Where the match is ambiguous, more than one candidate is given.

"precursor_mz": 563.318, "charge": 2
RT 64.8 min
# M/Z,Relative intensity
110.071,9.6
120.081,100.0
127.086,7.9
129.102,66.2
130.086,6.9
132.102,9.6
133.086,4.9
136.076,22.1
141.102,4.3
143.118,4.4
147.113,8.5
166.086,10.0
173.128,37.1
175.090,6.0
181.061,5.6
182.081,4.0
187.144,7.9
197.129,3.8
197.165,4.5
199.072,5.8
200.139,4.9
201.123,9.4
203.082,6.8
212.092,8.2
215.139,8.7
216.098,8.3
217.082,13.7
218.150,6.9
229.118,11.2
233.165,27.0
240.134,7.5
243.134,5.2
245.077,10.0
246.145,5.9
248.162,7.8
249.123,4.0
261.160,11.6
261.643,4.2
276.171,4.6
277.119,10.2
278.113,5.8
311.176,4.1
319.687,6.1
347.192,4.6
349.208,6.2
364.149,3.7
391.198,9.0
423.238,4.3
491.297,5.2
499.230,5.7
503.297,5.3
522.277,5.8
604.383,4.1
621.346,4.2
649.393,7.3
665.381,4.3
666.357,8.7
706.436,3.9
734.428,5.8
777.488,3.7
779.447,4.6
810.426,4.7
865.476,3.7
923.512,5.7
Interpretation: FLKNYLTNL
Match probability: 99%
Molecular formula: C54H84N12O14
Monoisotopic mass: 1124.6230 Da
Intensity explained: 35%
Bonds covered: 6 of 8
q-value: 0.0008
Protein match: Cullin-1 (CUL1, Q13616)
Position in protein: 95-103
Observed mass: 1124.621 Da
Order not fixed by the main ion series: F1-L2, K3-N4
Ion assignments:
Imm-F	120.081
y1	132.102
Imm-Y	136.076
y2-NH3	229.118
a2	233.165
y2	246.145
b2	261.160
y3	347.192
int. NYL	391.198
b4	503.297
b5	666.357
b6	779.447
y7	865.476

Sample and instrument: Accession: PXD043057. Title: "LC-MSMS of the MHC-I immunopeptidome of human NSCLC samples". Species of origin: Homo sapiens. Proteogenomic study of the MHC class I immunopeptidome of primary non-small cell lung cancer tumors, using sample-specific RNA-seq databases to identify MHC I-associated peptides and classify them as mutated or unmutated tumor antigens. All runs are tumor samples from individual patients, some injected twice, with no treatment or control groups. Recorded for this sample: material: lung tumor tissue; clinical group: non-small cell lung carcinoma; extract: MHC class I immunoprecipitation (W6/32), eluted peptides. Peptides analyzed as is, no protease digest. The instrument used was orbitrap.